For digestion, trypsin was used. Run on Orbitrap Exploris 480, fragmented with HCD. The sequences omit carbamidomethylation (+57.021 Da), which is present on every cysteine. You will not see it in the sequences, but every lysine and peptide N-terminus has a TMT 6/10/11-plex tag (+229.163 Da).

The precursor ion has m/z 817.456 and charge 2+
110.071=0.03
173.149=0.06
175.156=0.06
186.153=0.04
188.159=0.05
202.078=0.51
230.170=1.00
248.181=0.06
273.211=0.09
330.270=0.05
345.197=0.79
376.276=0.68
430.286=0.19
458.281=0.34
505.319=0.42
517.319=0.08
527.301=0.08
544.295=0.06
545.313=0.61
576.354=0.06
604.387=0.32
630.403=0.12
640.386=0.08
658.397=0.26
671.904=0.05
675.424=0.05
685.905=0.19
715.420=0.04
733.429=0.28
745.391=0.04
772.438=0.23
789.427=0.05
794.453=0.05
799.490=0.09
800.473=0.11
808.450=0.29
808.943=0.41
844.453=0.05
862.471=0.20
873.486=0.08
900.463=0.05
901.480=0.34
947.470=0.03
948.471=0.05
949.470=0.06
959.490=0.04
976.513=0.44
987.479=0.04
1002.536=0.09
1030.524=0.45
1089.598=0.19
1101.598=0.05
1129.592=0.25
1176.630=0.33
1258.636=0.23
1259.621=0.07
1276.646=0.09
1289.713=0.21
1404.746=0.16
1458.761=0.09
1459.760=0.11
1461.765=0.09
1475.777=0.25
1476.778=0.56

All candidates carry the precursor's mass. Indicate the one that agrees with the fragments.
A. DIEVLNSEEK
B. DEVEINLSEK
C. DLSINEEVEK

DLSINEEVEK, labeled C.

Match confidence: near certain
Identified fragments:
230.170 → whole tag
345.197 → b1
376.276 → y1
430.286 → a2
458.281 → b2
505.319 → y2
517.319 → a3
527.301 → b3-H2O
545.313 → b3
604.387 → y3
630.403 → a4
640.386 → b4-H2O
658.397 → b4
715.420 → y4-H2O
733.429 → y4
772.438 → b5
808.450 → p-H2O++
808.943 → p-NH3++
844.453 → y5-H2O
862.471 → y5
873.486 → a6
901.480 → b6
959.490 → y6-NH3
976.513 → y6
1002.536 → a7
1030.524 → b7
1089.598 → y7
1101.598 → a8
1129.592 → b8
1176.630 → y8
1258.636 → b9
1289.713 → y9